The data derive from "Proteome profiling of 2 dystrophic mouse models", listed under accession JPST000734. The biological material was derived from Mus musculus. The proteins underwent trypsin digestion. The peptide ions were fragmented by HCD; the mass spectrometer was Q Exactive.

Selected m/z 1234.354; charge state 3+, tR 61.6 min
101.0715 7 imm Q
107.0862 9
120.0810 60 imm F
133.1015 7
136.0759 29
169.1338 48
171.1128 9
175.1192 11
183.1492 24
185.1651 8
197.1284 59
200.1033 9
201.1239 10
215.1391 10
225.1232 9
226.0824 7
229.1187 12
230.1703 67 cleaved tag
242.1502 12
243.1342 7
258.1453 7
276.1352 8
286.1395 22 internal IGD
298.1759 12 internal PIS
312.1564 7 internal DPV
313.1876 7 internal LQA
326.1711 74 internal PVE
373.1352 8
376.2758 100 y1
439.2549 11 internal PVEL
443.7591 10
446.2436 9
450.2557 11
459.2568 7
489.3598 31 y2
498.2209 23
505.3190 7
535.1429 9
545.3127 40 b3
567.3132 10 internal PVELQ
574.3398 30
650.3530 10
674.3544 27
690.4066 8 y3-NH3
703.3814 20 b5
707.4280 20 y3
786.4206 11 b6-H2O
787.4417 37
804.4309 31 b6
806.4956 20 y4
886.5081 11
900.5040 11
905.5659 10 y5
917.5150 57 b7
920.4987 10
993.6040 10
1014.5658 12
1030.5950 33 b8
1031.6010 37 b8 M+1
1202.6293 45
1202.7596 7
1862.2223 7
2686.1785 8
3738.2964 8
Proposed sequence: [TMT6plex]-LSDASTLIGDPVELQAVVEGFQPISVVW[Dioxidation]LK[TMT6plex] 40%; another sequence or form 60%
Measured neutral mass: 3700.040 Da